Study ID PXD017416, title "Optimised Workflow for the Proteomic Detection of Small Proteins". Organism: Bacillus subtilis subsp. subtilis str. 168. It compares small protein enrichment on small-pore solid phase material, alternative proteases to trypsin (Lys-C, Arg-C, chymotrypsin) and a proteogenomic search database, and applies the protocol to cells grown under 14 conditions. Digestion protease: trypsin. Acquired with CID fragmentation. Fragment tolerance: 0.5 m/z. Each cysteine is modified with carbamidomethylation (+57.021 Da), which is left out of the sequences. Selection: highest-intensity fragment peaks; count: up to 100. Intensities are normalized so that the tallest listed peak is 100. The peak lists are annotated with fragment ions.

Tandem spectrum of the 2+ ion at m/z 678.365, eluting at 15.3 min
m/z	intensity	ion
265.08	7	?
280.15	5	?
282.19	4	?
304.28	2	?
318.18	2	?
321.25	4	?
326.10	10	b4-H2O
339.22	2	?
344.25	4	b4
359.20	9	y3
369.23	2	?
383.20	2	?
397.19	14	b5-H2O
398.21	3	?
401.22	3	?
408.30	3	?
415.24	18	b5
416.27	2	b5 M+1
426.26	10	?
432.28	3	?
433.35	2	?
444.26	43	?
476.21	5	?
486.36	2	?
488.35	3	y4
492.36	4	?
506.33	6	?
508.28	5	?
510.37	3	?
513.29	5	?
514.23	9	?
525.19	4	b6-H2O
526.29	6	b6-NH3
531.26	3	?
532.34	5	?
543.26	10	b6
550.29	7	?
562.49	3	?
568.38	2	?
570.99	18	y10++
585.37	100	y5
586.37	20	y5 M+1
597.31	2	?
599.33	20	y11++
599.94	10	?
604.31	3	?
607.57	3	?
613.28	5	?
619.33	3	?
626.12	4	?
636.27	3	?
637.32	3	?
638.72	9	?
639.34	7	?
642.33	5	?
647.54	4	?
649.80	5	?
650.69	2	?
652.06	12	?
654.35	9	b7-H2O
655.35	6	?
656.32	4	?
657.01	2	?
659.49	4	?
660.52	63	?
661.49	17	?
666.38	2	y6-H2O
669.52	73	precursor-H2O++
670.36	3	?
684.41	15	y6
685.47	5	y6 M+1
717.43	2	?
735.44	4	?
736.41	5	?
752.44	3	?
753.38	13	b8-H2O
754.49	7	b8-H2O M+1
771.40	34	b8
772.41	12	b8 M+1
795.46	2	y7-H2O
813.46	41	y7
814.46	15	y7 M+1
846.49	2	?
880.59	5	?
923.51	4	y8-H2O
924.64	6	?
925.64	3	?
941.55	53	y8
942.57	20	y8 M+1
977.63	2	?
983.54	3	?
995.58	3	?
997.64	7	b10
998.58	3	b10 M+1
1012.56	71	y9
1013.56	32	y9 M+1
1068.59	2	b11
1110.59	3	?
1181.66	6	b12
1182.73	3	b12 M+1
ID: GTGKAQEVPEAIR, probability 99%
Formula: C57H98N18O20
Theoretical neutral mass: 1354.7205 Da
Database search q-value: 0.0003
Protein match: Small ribosomal subunit protein uS5 (rpsE, P21467)
Organism: Bacillus subtilis
Termini: one end was not made by the enzyme